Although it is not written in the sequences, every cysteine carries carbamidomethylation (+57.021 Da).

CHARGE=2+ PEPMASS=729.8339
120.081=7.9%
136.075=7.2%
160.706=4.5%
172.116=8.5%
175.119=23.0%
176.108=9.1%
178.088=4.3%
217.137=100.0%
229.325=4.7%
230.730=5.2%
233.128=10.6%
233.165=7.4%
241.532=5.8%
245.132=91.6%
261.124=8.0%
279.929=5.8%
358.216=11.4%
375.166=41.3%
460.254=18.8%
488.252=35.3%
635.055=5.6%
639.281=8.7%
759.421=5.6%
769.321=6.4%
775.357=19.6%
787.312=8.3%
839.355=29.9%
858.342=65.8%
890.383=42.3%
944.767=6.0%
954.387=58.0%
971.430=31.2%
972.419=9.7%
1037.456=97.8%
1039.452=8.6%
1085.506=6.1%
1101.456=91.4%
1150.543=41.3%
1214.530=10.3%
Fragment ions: 217.137 a2, 1037.456 y9-CH4SO, 245.132 b2, 1101.456 y9, 954.387 y8, 890.383 y8-CH4SO, 1150.543 y10-CH4SO, 839.355 y7, 175.119 y1, 775.357 y7-CH4SO, 460.254 y4-CH4SO, 358.216 b3, 1214.530 y10, 639.281 y5, 120.081 F immonium
Potential peptides:
  MLIFDAEDM[Oxidation]TTR (confidence 99%)
Formula: C61H99N15O22S2 | Matched intensity: 68% | Cleavages seen: 6 of 11 | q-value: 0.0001 | Measured neutral mass: 1457.653 Da

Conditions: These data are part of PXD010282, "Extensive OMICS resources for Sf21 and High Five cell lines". Species in the dataset: Spodoptera frugiperda and Trichoplusia ni. Recorded for this sample: strain: High Five; material: cells; extract: tryptic peptides, high pH reversed-phase prefractionated; method: MaxQuant Andromeda peak list, HCD FTMS. Proteins were proteolysed with trypsin. Peaks come from MaxQuant's processed lists, in which most multiply charged fragments are given as 1+.